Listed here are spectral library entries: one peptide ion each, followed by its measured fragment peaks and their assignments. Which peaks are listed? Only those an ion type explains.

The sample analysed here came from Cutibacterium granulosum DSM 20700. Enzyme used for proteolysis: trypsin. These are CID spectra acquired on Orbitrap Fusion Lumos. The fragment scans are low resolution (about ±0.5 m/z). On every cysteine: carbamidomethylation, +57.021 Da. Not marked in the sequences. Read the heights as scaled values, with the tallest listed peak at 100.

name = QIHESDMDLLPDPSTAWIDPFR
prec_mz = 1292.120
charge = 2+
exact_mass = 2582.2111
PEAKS
productMz=419.3 I=21 id=y3
productMz=534.3 I=6 id=y4
productMz=692.3 I=5 id=b6-H2O
productMz=693.3 I=12 id=b6-NH3
productMz=710.4 I=5 id=b6
productMz=823.5 I=3 id=b7-H2O
productMz=833.5 I=11 id=y6
productMz=904.6 I=6 id=y7
productMz=938.5 I=6 id=b8-H2O
productMz=939.4 I=15 id=b8-NH3
productMz=940.4 I=9 id=b8-NH3 iso1
productMz=956.4 I=7 id=b8
productMz=1005.6 I=4 id=y8
productMz=1051.6 I=6 id=b9-H2O
productMz=1052.5 I=28 id=b9-NH3
productMz=1053.5 I=17 id=b9-NH3 iso1
productMz=1069.6 I=16 id=b9
productMz=1070.5 I=10 id=b9 iso1
productMz=1154.7 I=4 id=a10
productMz=1164.7 I=15 id=b10-H2O
productMz=1165.7 I=60 id=b10-NH3
productMz=1166.7 I=20 id=b10-NH3 iso1
productMz=1171.7 I=9 id=y20++ or y10-H2O
productMz=1182.7 I=52 id=b10
productMz=1183.6 I=33 id=b10 iso1
productMz=1189.7 I=89 id=y10
productMz=1190.7 I=74 id=y10 iso1
productMz=1376.7 I=17 id=b12-H2O
productMz=1377.7 I=36 id=b12-NH3
productMz=1378.7 I=15 id=b12-NH3 iso1
productMz=1394.7 I=21 id=b12
productMz=1395.8 I=17 id=b12 iso1
productMz=1401.8 I=96 id=y12
productMz=1402.8 I=100 id=y12 iso1
productMz=1473.8 I=4 id=b13-H2O
productMz=1514.8 I=16 id=y13
productMz=1515.9 I=14 id=y13 iso1
productMz=1627.9 I=15 id=y14
productMz=1629.0 I=9 id=y14 iso1
productMz=1874.0 I=6 id=y16
productMz=1875.0 I=5 id=y16 iso1
$$$$
Estimated confidence: 99%